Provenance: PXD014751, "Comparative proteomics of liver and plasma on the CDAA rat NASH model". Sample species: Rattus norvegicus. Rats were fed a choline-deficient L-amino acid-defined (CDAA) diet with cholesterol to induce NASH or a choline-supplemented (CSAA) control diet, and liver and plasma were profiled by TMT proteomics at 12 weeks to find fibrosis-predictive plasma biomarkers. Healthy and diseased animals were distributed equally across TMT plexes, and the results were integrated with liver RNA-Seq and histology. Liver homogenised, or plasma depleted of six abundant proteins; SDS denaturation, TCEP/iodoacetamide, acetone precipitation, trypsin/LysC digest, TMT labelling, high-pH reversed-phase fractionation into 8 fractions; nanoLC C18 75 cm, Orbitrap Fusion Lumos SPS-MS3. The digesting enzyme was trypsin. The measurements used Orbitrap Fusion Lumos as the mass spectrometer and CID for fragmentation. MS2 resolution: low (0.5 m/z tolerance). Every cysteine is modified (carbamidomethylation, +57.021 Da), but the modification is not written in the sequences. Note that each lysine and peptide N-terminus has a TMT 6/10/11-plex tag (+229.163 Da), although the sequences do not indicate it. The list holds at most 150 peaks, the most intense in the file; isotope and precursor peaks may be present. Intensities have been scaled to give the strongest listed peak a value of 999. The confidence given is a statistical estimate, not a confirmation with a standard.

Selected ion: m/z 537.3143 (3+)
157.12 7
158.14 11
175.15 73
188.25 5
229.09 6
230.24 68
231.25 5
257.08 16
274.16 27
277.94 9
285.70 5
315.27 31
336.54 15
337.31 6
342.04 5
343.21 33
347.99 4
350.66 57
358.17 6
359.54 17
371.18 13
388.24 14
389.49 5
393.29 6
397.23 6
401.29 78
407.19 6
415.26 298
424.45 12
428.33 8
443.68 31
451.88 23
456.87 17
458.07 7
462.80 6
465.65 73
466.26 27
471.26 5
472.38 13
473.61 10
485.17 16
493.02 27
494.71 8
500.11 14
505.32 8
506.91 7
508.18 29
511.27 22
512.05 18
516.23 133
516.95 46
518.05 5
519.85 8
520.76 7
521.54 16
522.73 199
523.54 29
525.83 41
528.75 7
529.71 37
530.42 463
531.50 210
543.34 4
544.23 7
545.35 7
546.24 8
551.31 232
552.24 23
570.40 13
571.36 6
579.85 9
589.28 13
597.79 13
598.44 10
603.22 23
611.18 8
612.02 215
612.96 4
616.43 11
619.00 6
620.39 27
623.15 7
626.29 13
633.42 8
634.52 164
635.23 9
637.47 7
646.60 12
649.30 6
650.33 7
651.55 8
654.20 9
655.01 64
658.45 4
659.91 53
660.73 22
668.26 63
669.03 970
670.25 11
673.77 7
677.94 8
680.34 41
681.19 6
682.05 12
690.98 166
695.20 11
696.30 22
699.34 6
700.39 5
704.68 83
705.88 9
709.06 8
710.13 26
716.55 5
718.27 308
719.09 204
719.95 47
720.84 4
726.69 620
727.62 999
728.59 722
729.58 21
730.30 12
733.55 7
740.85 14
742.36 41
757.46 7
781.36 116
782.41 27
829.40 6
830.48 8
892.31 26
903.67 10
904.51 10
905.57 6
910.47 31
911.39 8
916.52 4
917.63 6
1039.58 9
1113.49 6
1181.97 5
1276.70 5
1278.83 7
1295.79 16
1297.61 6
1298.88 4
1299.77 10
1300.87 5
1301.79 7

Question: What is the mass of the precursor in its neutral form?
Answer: Neutral mass: 1608.921 Da; formula: (m/z − 1.00728) × 3.

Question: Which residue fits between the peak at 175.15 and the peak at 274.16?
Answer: The residue matching the gap of 99.01 is valine (V), residue mass 99.07.

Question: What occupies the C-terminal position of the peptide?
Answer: Arginine, R.

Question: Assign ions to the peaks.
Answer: 175.15 (y1 +R), 274.16 (y2 +V), 551.31 (y4 +YN), 680.34 (y5 +E), 781.36 (y6 +T), 910.47 (y7 +E), 634.52 (y8++ +K), 343.21 (b1 +L), 415.26 (b3++ +KE), 530.42 (b5++ +TE), 612.02 (b6++ +Y), 669.03 (b7++ +N), 718.27 (b8++ +V), 659.91 (b7-H2O++), 315.27 (a1), 552.24 (y4 isotope), 681.19 (y5 isotope), 782.41 (y6 isotope), 911.39 (y7 isotope)

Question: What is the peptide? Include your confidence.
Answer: LKETEYNVR
Confidence in the match: very strong

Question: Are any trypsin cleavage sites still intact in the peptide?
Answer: The peptide has 1, after K2.